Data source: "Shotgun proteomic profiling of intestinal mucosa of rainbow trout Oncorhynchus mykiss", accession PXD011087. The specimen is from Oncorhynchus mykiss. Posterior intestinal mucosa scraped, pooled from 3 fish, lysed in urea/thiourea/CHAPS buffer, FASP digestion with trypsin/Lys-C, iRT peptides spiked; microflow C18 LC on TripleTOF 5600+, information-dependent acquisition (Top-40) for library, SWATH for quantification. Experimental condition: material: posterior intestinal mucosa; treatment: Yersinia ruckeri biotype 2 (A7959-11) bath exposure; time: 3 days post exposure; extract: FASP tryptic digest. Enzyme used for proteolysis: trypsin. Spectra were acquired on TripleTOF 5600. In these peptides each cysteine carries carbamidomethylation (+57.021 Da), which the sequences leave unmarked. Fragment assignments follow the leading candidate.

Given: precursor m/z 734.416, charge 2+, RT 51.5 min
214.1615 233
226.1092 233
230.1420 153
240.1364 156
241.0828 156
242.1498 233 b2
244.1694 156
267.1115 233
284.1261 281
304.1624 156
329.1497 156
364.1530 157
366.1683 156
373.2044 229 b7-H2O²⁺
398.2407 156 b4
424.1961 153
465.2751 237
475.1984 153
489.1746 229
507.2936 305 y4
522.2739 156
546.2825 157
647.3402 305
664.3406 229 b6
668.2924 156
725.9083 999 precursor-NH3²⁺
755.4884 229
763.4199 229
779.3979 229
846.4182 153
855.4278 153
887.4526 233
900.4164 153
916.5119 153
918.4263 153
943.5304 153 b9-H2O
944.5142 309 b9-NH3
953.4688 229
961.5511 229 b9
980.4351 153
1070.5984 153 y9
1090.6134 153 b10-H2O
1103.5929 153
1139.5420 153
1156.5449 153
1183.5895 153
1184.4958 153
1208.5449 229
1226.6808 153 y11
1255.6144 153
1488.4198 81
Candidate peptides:
1. QIGVEHVVVFVNK - good
Chemical formula: C68H110N18O18
Monoisotopic mass: 1466.8245 Da
Matched intensity: 32%
Bond coverage: 4 of 12
Measured neutral mass: 1466.817 Da
Order taken from the database: Q1-I2, G3-V4, E5-H6, F10-K13